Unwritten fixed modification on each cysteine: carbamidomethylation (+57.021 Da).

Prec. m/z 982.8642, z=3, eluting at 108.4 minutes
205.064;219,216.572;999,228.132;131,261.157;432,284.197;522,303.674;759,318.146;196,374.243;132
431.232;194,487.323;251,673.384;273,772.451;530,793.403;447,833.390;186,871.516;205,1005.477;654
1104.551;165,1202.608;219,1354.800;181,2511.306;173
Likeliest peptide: LLGM(ox)IDVESLNNNYKQNLVVADILNK
Chance of being right: 0.90
Competing matches: none
Elemental formula: C129H216N34O42S; Calculated monoisotopic mass: 2945.5532 Da; Precursor mass error: +6.0 ppm; Backbone bonds with an ion: 9 of 25; From protein: Quaternary amine transport ATP-binding protein (IGS65_007385, A0AAX1K1G4); Taxon: Streptococcus mutans; Neutral mass: 2945.571 Da
Ions assigned: 261.157 = y2 | 284.197 = b3 | 318.146 = internal-LGM(ox) | 374.243 = y3 | 431.232 = b4 | 487.323 = y4 | 673.384 = y6 | 772.451 = y7 | 871.516 = y8 | 1354.800 = y12

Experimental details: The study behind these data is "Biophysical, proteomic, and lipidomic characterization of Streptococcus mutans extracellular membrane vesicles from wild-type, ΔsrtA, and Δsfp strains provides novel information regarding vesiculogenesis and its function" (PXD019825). Organism(s): Streptococcus mutans serotype C. Experimental condition: material: cytoplasmic membrane; medium: Terleckyj defined medium; genotype: wild type. Proteins were digested with trypsin. The instrument used was Q Exactive HF.